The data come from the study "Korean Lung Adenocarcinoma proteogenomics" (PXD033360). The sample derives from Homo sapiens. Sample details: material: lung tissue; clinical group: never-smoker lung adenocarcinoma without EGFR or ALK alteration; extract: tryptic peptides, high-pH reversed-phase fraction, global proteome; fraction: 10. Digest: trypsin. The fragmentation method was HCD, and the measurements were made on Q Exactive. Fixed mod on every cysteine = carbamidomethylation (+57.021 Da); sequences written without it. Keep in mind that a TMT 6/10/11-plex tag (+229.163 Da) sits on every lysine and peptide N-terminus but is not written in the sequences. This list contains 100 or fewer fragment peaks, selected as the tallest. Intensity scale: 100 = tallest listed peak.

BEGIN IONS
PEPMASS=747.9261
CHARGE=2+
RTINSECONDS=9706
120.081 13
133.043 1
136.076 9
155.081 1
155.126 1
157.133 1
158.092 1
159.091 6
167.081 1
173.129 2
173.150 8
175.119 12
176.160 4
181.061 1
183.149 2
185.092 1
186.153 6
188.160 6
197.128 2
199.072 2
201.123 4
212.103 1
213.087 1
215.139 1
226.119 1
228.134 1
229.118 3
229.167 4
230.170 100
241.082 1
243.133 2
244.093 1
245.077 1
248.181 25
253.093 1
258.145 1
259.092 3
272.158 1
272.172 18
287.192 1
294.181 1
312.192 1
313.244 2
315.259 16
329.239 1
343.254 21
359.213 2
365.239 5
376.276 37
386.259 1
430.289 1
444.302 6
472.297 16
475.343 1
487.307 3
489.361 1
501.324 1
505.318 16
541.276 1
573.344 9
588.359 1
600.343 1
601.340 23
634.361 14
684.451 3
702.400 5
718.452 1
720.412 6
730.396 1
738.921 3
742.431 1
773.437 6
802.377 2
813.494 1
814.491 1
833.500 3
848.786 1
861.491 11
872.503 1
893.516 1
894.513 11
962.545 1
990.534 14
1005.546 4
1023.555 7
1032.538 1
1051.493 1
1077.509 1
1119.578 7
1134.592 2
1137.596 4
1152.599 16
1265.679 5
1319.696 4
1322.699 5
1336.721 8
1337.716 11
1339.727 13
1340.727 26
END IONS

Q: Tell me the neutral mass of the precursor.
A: 1493.838 Da, found by subtracting 1.00728 from the m/z and multiplying the difference by 2.

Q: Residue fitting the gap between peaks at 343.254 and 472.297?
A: Here the gap is 129.043, a match for glutamate (E) with its residue mass of 129.043.

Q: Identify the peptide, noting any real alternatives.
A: IEEFLEEK (near certain)

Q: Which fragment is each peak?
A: 120.081 (F immonium); 230.170 (intact tag); 315.259 (a1); 343.254 (b1); 376.276 (y1); 444.302 (a2); 472.297 (b2); 487.307 (y2-18); 505.318 (y2); 573.344 (a3); 601.340 (b3); 634.361 (y3); 730.396 (b4-18); 738.921 (prec-18^2); 833.500 (a5); 861.491 (b5); 894.513 (y5); 962.545 (a6); 990.534 (b6); 1005.546 (y6-18); 1023.555 (y6); 1119.578 (b7); 1134.592 (y7-18); 1152.599 (y7)

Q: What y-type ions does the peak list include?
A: y1, y2, y3, y5, y6 and y7.

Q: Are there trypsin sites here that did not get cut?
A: Missed sites: 0.

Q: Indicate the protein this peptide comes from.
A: Chloride intracellular channel protein 6 (CLIC6, Q96NY7), residues 543 to 550.